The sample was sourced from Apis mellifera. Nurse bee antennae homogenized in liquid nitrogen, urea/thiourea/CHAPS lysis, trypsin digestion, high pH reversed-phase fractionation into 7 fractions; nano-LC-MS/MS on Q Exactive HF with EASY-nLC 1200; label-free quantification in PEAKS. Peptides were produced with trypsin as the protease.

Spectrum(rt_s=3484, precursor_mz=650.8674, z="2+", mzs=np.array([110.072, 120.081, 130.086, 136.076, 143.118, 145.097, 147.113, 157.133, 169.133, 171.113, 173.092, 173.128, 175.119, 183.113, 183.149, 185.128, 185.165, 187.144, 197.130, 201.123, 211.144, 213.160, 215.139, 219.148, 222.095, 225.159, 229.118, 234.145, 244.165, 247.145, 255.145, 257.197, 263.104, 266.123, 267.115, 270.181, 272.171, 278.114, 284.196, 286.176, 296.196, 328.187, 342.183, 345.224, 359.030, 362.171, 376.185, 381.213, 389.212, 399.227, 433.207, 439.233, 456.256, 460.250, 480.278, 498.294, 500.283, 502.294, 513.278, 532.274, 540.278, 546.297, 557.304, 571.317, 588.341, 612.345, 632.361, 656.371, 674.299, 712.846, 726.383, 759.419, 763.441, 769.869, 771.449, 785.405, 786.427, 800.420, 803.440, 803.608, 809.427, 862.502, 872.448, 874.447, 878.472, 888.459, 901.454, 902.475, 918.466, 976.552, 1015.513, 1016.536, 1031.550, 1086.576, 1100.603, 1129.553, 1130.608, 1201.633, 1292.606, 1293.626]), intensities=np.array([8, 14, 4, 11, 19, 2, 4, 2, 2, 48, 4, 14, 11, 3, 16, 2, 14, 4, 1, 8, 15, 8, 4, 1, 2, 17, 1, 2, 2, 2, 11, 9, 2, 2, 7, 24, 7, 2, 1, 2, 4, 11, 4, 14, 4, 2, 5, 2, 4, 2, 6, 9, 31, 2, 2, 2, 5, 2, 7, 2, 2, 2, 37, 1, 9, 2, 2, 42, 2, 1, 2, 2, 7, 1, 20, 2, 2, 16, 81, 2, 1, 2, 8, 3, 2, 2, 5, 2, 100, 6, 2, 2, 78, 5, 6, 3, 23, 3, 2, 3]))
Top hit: VAVLDFVTPSPR (very strong)
Formula: C60H97N15O17
Monoisotopic mass: 1299.7187 Da
Backbone bonds with an ion: 9 of 11
From protein: thioredoxin-disulfide reductase (NADPH) (Trxr-1, A0A7M6W8H4)
Residues: 79-90
Taxon: Apis mellifera
Observed mass: 1299.720 Da
Residues the ladder does not order: V1-A2, P9-S10
Fragment matches: 120.081: imm. F | 143.118: a2 | 171.113: b2 | 173.128: internal-VT-CO | 175.119: y1 | 183.113: internal-VT-H2O | 185.165: internal-VL-CO | 201.123: internal-VT | 213.160: internal-VL | 219.148: internal-FV-CO | 229.118: internal-LD | 247.145: internal-FV | 255.145: y2-NH3 | 263.104: internal-DF | 270.181: b3 | 272.171: y2 | 284.196: internal-AVL | 328.187: internal-VLD | 362.171: internal-DFV | 376.185: internal-LDF | 399.227: internal-AVLD | 439.233: y4-NH3 | 456.256: y4 | 480.278: b5-H2O | 498.294: b5 | 540.278: y5-NH3 | 557.304: y5 | 656.371: y6 | 803.440: y7 | 918.466: y8 | 1031.550: y9